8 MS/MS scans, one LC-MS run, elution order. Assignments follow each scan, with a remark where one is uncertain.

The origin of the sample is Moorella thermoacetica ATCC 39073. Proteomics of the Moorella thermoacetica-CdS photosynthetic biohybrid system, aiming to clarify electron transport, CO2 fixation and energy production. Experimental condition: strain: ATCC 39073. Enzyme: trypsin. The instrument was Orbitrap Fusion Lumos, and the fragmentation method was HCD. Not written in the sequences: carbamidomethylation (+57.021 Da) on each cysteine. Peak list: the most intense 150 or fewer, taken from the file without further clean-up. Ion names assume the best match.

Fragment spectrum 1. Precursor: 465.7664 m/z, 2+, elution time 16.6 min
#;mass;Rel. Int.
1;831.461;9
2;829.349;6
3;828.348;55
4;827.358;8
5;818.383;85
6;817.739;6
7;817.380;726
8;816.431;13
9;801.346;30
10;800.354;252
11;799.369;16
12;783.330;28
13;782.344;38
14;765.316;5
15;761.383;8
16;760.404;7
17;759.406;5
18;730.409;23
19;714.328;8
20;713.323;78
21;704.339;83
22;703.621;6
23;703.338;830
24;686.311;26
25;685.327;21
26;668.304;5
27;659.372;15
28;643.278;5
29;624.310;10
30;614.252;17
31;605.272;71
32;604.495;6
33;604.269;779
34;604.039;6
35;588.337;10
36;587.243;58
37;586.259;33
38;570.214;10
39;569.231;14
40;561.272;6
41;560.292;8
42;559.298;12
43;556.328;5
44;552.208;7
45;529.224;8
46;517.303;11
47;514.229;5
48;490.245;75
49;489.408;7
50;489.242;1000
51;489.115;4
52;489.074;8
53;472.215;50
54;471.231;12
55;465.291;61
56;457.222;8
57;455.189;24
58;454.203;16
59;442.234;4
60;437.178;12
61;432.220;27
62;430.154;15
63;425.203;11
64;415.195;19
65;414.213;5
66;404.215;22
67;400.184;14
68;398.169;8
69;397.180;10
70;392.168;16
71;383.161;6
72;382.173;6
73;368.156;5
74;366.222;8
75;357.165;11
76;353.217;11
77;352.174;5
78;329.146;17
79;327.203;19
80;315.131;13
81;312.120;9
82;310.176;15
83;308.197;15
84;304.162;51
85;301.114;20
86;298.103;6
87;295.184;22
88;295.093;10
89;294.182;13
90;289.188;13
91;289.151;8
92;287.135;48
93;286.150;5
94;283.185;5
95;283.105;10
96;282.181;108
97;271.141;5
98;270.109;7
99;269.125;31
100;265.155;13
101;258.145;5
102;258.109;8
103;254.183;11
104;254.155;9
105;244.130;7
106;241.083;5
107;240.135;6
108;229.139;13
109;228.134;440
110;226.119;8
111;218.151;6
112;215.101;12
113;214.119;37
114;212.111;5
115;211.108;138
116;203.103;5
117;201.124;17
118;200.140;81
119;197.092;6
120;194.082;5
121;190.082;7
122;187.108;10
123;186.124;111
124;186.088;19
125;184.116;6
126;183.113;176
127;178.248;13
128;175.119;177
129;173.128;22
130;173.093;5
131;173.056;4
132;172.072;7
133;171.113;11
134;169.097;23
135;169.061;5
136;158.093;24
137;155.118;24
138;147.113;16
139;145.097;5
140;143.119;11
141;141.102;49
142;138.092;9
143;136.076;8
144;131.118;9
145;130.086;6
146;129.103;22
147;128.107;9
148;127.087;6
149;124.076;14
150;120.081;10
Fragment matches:
147.113	y1
218.151	y2
289.188	y3
404.215	y4
517.303	y5
588.337	y6
659.372	y7
730.409	y8
831.461	y9
201.124	b2
129.103	y1-H2O
130.086	y1-NH3
200.140	y2-H2O
183.113	b2-H2O
173.128	a2
184.116	b2-H2O iso1
Candidate: VTAAAIN(+0.98)AAK
Est. probability: 90%
Bonds covered: 9 of 9

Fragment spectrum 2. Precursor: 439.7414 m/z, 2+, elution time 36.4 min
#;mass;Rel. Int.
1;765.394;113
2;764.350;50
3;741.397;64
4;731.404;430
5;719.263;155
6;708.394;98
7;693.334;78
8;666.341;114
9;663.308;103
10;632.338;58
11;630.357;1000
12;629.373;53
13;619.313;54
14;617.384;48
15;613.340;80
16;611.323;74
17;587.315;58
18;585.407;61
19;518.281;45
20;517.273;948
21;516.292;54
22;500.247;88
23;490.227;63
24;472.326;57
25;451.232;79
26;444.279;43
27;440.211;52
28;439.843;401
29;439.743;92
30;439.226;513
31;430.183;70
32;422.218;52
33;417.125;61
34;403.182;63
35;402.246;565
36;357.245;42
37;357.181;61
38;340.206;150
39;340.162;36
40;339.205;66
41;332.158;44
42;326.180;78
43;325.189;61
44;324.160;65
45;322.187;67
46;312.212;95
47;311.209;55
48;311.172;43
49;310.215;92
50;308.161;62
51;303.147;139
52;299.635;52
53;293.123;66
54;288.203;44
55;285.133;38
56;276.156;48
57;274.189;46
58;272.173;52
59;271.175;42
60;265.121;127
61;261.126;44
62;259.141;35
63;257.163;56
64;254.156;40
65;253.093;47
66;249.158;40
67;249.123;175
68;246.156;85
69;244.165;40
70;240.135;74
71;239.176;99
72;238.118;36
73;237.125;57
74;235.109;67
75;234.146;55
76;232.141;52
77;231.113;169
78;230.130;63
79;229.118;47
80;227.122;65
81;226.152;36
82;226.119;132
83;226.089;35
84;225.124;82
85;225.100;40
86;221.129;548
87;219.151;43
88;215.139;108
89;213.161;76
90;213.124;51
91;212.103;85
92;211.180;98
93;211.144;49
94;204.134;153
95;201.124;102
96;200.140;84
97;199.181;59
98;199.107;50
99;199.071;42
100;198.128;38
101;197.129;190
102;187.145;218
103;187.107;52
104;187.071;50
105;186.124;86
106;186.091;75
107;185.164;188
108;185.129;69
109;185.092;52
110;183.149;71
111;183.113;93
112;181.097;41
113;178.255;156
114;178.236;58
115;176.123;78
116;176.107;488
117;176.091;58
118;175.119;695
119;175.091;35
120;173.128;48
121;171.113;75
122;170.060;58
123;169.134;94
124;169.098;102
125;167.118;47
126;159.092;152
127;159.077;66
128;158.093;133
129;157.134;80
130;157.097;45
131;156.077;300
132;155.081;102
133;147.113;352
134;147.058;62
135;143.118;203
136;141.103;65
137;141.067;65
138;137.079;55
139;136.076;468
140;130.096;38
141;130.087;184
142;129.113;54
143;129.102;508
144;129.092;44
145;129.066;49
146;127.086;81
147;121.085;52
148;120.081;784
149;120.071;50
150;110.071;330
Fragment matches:
175.119	y1
274.189	y2
402.246	y3
517.273	y4
259.141	y4++
630.357	y5
731.404	y6
249.123	b2
158.093	y1-NH3
257.163	y2-NH3
500.247	y4-NH3
231.113	b2-H2O
221.129	a2
439.743	prec++
120.081	immonium F
129.113	immonium R
121.085	immonium F iso1
176.123	y1 iso1
518.281	y4 iso1
Candidate: FTIN(+0.98)QVR
Est. probability: 95%
Bonds covered: 6 of 6
Protein's organism: Moorella thermoacetica

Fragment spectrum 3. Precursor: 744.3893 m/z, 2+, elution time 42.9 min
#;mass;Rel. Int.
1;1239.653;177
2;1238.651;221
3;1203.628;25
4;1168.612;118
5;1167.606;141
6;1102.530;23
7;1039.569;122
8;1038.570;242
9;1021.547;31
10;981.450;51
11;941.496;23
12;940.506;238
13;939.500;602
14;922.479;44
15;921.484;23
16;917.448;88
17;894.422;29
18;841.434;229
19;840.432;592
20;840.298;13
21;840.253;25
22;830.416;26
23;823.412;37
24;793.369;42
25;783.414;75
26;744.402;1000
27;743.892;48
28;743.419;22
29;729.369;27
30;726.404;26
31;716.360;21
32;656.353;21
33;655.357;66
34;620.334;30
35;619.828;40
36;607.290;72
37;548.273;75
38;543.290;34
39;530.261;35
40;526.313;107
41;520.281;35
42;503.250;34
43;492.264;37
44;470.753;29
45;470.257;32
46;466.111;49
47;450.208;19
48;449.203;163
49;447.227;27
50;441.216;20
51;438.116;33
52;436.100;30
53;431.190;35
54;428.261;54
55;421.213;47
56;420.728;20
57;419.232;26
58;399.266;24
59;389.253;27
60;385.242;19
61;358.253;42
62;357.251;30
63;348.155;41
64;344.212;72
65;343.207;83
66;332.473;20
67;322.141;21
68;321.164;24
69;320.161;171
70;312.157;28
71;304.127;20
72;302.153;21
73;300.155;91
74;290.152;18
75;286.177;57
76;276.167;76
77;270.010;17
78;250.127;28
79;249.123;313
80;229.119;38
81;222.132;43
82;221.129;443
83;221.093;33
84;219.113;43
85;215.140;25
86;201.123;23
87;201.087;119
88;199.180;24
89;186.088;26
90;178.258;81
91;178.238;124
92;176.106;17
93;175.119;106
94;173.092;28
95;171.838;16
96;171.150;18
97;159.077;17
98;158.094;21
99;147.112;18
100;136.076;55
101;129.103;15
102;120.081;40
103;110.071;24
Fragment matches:
175.119	y1
276.167	y2
389.253	y3
526.313	y4
655.357	y5
783.414	y6
840.432	y7
939.500	y8
470.257	y8++
1038.570	y9
1167.606	y10
1238.651	y11
619.828	y11++
249.123	b2
320.161	b3
449.203	b4
548.273	b5
158.094	y1-NH3
823.412	y7-NH3
921.484	y8-H2O
922.479	y8-NH3
1021.547	y9-NH3
302.153	b3-H2O
431.190	b4-H2O
530.261	b5-H2O
221.129	a2
520.281	a5
743.892	prec++
173.092	int. AE-CO
186.088	int. GQ
201.087	int. AE
201.123	int. EV-CO
215.140	int. IT
219.113	int. FA
229.119	int. EV
300.155	int. AEV
348.155	int. FAE
447.227	int. FAEV
110.071	immonium H
120.081	immonium F
222.132	a2 iso1
250.127	b2 iso1
321.164	b3 iso1
450.208	b4 iso1
620.334	y11++ iso1
841.434	y7 iso1
940.506	y8 iso1
1039.569	y9 iso1
1168.612	y10 iso1
1239.653	y11 iso1
Candidate: TFAEVVGQEHITR at M+1
Est. probability: 99%
Bonds covered: 11 of 12

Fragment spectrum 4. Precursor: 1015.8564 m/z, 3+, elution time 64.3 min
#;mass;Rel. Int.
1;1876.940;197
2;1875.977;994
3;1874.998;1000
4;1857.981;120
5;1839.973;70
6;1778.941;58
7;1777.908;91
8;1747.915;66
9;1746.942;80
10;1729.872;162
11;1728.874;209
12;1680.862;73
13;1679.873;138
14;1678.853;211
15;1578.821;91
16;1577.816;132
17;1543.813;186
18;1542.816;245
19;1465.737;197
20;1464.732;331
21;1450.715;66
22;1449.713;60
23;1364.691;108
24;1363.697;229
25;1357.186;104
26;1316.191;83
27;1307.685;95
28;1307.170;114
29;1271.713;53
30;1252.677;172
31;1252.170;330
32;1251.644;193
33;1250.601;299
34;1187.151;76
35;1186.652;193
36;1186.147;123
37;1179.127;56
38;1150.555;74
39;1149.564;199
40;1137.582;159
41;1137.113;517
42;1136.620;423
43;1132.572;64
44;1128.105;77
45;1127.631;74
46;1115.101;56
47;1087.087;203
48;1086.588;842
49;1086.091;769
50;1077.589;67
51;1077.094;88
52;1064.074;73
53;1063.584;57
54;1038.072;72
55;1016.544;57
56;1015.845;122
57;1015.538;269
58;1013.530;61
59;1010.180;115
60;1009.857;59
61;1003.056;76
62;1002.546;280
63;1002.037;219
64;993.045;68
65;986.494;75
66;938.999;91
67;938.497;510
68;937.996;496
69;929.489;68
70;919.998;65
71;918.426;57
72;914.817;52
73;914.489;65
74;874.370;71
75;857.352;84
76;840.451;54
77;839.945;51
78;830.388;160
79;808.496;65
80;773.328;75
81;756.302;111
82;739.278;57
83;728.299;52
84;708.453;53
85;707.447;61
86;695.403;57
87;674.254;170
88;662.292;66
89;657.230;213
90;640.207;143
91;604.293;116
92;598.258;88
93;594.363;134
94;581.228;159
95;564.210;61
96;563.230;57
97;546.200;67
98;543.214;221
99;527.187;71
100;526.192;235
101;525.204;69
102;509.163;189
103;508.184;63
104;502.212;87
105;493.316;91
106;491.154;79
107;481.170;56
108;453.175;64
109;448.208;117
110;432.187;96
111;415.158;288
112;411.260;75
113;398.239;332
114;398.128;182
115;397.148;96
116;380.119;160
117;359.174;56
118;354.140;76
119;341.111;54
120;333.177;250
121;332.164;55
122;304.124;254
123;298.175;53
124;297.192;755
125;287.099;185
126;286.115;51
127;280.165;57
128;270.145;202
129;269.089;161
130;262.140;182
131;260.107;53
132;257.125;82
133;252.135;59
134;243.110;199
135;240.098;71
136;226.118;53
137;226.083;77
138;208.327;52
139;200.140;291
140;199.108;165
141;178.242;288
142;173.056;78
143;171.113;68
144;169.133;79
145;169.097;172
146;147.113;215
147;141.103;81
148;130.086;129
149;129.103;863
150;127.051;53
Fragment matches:
147.113	y1
262.140	y2
333.177	y3
448.208	y4
604.293	y6
830.388	y8
986.494	y9
1149.564	y10
1250.601	y11
1363.697	y12
1464.732	y13
1577.816	y14
1678.853	y15
839.945	y15++
1777.908	y16
1874.998	y17
937.996	y17++
1002.037	y18++
1086.091	y20++
1136.620	y21++
1186.147	y22++
173.056	b2
287.099	b3
415.158	b4
543.214	b5
674.254	b6
773.328	b7
874.370	b8
1449.713	b27++
129.103	y1-H2O
130.086	y1-NH3
1857.981	y17-NH3
929.489	y17-NH3++
993.045	y18-H2O++
1077.094	y20-H2O++
1128.105	y21-NH3++
1307.170	y24-NH3++
269.089	b3-H2O
397.148	b4-H2O
398.128	b4-NH3
525.204	b5-H2O
526.192	b5-NH3
657.230	b6-NH3
756.302	b7-NH3
857.352	b8-NH3
1450.715	b14-NH3
1009.857	prec-NH3+++
141.103	int. PA-CO
169.097	int. PA
171.113	int. TP-CO
199.108	int. TP
200.140	int. AK
243.110	int. NQ
252.135	int. TPA-H2O
257.125	int. QQ
260.107	int. QM
270.145	int. TPA
280.165	int. VTP-H2O
297.192	int. PAK
298.175	int. VTP
332.164	int. MVT
359.174	int. QMV
398.239	int. TPAK
411.260	int. PVTL
493.316	int. PAKPV
502.212	int. NQQM
594.363	int. PAKPVT
840.451	y15++ iso1
938.497	y17++ iso1
938.999	y17++ iso2
1002.546	y18++ iso1
1003.056	y18++ iso2
1077.589	y20-H2O++ iso1
1086.588	y20++ iso1
1087.087	y20++ iso2
1137.113	y21++ iso1
1186.652	y22++ iso1
1187.151	y22++ iso2
1364.691	y12 iso1
1465.737	y13 iso1
1578.821	y14 iso1
Candidate: GDNQQMVTPAKPVTLTLTYRPEGVDADK at M+1
Est. probability: 99%
Bonds covered: 23 of 27

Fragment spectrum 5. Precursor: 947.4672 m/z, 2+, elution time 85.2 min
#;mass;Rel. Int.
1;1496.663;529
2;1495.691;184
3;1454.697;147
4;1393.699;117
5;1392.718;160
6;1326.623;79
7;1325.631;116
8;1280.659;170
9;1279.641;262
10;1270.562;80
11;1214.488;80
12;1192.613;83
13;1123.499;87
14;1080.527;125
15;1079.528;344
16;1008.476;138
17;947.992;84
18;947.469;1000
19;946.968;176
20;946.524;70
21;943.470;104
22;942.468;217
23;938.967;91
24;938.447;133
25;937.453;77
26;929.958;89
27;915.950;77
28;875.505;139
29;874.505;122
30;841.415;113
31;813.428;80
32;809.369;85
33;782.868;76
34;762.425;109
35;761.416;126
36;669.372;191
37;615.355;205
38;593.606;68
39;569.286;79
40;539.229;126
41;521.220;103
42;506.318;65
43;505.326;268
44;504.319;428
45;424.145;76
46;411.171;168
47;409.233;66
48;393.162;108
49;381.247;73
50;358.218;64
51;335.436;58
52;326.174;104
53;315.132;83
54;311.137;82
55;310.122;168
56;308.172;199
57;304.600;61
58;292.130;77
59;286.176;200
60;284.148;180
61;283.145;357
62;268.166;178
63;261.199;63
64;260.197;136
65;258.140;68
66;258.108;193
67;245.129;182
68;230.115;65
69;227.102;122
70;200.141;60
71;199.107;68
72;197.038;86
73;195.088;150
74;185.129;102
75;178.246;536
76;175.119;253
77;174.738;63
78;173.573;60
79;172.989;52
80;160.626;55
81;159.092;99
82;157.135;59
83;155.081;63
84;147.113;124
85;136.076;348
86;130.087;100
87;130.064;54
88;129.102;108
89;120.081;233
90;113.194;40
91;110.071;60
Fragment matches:
175.119	y1
669.372	y5
841.415	y7
942.468	y8
1079.528	y9
1192.613	y10
1279.641	y11
1392.718	y12
938.447	prec-NH3++
946.968	prec++
315.132	int. GQE
110.071	immonium H
120.081	immonium F
136.076	immonium Y
159.092	immonium W
943.470	y8 iso1
947.469	prec++ iso1
1080.527	y9 iso1
Candidate: WGQELSLHTGDYLFAR at M+1
Est. probability: 98%
Bonds covered: 8 of 15

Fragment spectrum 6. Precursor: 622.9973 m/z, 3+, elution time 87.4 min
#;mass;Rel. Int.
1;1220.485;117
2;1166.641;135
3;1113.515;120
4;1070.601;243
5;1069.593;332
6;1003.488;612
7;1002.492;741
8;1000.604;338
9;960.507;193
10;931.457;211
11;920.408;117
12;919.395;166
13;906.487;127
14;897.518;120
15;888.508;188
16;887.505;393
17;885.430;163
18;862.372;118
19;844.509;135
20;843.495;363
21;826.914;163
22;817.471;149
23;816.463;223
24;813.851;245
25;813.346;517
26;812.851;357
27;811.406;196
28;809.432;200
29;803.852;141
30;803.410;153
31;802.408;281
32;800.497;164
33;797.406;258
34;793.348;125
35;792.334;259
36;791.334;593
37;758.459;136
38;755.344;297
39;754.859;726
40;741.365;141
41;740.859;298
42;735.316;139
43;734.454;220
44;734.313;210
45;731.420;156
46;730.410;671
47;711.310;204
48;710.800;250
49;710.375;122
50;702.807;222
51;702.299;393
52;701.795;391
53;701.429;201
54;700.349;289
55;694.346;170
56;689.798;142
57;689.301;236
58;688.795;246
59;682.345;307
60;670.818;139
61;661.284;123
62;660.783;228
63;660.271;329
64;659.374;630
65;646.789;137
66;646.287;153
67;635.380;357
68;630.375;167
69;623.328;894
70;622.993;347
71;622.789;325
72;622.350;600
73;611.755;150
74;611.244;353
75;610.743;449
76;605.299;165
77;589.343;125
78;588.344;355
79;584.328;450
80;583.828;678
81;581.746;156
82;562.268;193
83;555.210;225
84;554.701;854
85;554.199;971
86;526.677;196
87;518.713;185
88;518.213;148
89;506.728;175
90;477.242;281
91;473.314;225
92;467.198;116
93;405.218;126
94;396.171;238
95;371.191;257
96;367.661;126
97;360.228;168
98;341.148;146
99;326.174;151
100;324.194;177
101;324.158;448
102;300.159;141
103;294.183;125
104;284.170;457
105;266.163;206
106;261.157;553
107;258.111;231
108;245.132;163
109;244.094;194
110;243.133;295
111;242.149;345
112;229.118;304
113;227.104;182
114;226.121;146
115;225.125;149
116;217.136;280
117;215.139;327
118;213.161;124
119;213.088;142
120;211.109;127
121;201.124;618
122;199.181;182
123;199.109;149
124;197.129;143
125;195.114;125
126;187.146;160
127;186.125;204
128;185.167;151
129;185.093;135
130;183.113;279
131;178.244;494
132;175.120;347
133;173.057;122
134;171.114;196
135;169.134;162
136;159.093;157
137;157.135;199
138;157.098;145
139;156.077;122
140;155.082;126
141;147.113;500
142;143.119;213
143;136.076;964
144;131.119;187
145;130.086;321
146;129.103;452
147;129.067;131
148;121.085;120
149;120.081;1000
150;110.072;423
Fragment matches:
147.113	y1
261.157	y2
360.228	y3
473.314	y4
588.344	y5
659.374	y6
730.410	y7
843.495	y8
1069.593	y10
1166.641	y11
583.828	y11++
229.118	b2
700.349	b6
797.406	b7
129.103	y1-H2O
130.086	y1-NH3
211.109	b2-H2O
324.194	b3-H2O
682.345	b6-H2O
201.124	a2
258.111	int. AAD
300.159	int. ADL
324.158	int. PPE
371.191	int. LEQ
584.328	y11++ iso1
589.343	y5 iso1
1070.601	y10 iso1
Candidate: EVLEQTPPELAADLVNK at M+1
Est. probability: 90%
Bonds covered: 11 of 16

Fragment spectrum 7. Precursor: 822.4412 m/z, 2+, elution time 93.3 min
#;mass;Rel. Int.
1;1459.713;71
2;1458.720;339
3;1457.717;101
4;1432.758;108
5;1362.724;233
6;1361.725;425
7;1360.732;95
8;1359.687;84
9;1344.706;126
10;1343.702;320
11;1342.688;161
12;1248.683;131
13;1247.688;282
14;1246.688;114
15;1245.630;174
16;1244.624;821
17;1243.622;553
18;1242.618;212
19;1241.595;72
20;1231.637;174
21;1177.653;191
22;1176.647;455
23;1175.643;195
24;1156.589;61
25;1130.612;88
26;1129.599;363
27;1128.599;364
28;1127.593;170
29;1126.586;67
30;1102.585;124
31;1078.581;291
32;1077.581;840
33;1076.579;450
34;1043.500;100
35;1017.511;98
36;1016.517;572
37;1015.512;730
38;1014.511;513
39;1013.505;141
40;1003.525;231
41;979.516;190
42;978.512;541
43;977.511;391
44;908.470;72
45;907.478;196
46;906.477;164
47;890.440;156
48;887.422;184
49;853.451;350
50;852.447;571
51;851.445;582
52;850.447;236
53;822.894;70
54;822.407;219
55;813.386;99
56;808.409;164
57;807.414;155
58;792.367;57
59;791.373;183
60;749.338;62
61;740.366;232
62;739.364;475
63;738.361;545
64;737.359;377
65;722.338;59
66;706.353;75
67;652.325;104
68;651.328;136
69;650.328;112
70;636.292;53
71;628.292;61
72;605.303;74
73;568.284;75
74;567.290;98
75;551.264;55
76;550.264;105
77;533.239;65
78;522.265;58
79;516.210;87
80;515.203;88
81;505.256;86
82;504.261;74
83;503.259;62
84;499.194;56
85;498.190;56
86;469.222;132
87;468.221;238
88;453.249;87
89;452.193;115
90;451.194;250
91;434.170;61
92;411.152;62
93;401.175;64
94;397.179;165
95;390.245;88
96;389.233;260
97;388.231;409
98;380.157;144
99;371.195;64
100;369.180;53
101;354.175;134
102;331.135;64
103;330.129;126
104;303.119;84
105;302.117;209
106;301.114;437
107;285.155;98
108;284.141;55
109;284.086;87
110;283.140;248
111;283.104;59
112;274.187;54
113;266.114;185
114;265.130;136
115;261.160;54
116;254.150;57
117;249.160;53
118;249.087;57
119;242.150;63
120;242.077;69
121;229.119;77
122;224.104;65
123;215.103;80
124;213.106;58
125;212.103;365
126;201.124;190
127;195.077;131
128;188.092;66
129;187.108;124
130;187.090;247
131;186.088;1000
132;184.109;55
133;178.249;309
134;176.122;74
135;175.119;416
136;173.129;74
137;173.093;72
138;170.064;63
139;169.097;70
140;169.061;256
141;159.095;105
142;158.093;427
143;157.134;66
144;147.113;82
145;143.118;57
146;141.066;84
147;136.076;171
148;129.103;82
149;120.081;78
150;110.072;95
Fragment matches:
175.119	y1
605.303	y5
706.353	y6
807.414	y7
906.477	y8
977.511	y9
1076.579	y10
1175.643	y11
1246.688	y12
1360.732	y13
212.103	b2
283.140	b3
397.179	b4
468.221	b5
567.290	b6
158.093	y1-NH3
1343.702	y13-NH3
195.077	b2-NH3
265.130	b3-H2O
266.114	b3-NH3
380.157	b4-NH3
451.194	b5-NH3
550.264	b6-NH3
1077.581	b12-H2O
184.109	a2
285.155	int. NAV
354.175	int. PANA
453.249	int. PANAV
159.095	y1-NH3 iso1
176.122	y1 iso1
213.106	b2 iso1
284.141	b3 iso1
452.193	b5-NH3 iso1
469.222	b5 iso1
551.264	b6-NH3 iso1
907.478	y8 iso1
978.512	y9 iso1
979.516	y9 iso2
1078.581	b12-H2O iso1
1176.647	y11 iso1
1177.653	y11 iso2
1247.688	y12 iso1
1248.683	y12 iso2
1344.706	y13-NH3 iso1
1361.725	y13 iso1
1362.724	y13 iso2
Candidate: NPANAVVAVTTGLMER at M+1
Est. probability: 90%
Bonds covered: 11 of 15

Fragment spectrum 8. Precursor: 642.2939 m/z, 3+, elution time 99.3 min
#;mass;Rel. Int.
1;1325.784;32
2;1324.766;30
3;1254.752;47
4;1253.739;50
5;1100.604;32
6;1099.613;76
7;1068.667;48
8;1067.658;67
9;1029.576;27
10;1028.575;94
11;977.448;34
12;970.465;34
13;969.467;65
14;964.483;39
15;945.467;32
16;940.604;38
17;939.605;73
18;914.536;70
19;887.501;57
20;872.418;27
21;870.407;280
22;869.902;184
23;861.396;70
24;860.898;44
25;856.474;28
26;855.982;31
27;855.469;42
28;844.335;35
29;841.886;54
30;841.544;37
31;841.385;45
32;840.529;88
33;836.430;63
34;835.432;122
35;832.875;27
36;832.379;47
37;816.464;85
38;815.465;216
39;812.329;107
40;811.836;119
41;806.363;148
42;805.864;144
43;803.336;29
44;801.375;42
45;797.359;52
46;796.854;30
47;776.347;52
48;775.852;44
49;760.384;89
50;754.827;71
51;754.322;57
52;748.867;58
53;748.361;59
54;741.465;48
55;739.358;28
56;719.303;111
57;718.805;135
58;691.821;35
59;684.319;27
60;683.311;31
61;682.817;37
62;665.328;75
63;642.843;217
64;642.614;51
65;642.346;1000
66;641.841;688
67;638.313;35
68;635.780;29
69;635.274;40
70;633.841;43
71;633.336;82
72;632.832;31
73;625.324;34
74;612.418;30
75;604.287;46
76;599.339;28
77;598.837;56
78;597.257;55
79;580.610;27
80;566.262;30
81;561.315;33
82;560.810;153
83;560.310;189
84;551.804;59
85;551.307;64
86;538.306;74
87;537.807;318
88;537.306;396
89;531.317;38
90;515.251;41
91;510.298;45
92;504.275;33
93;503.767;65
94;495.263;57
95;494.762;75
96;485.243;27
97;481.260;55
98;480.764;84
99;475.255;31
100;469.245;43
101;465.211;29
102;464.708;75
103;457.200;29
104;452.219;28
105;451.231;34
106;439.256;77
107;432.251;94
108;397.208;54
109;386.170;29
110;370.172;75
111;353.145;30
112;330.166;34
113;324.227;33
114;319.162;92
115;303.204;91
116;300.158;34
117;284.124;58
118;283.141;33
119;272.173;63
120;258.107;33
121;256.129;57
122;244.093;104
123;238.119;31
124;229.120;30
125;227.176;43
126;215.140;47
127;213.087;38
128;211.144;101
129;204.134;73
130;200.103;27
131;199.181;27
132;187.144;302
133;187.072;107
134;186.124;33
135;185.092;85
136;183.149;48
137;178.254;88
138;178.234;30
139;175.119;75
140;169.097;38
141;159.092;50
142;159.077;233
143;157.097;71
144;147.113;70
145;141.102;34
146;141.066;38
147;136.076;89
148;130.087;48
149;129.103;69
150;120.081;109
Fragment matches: no ion series assigned
Candidate: no peptide assigned